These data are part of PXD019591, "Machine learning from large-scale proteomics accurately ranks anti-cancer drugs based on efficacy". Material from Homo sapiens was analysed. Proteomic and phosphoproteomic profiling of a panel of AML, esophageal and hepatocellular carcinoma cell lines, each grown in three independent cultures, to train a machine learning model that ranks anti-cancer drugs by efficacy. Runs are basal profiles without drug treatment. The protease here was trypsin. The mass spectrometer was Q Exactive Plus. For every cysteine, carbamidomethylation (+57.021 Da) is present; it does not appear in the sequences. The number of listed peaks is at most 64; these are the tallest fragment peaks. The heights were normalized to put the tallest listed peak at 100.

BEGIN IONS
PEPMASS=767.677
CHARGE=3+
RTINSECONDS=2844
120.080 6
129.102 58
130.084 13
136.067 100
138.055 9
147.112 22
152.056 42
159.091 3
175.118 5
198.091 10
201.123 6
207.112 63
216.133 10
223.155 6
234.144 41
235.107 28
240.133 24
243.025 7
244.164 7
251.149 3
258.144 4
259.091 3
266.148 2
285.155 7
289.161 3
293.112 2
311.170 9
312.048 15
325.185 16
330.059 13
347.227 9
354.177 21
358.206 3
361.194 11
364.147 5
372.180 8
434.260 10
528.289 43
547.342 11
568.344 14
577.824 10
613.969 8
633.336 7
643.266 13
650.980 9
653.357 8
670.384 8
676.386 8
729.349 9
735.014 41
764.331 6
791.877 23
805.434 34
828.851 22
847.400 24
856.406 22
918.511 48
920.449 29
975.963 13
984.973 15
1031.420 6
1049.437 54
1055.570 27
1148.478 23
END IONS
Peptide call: AYEKEDS[+79.9663]DEVHLEELSLSK (very strong, 99%)
Modified residues: phosphorylation on S7 | Share of listed intensity explained: 60% | Bonds covered: 12 of 18 | Protein: Lymphocyte-specific protein 1 (LSP1, P33241) | Residues: 124-142 | Specificity: one end was not made by the enzyme | Stretches of unproven order: A1-Y2, K4-E9
Peak assignments: 147.112 = y1 | 234.144 = y2 | 347.227 = y3 | 434.260 = y4 | 547.342 = y5 | 676.386 = y6 | 805.434 = y7 | 918.511 = y8 | 1055.570 = y9 | 528.289 = y9(2+) | 577.824 = y10(2+) | 235.107 = b2 | 364.147 = b3 | 129.102 = y1-H2O | 130.084 = y1-NH3 | 216.133 = y2-H2O | 633.336 = y11-H2O(2+) | 791.877 = y14-H3PO4(2+) | 856.406 = y15-H3PO4(2+) | 920.449 = y16-H3PO4(2+) | 984.973 = y17-H3PO4(2+) | 1148.478 = b10-H3PO4 | 643.266 = b11-H3PO4(2+) | 764.331 = b13-H3PO4(2+) | 828.851 = b14-H3PO4(2+) | 207.112 = a2 | 735.014 = precursor-H3PO4(3+) | 201.123 = internal LS | 223.155 = internal HL-CO | 240.133 = internal EK-H2O | 251.149 = internal HL | 258.144 = internal EK | 259.091 = internal EE | 293.112 = internal YE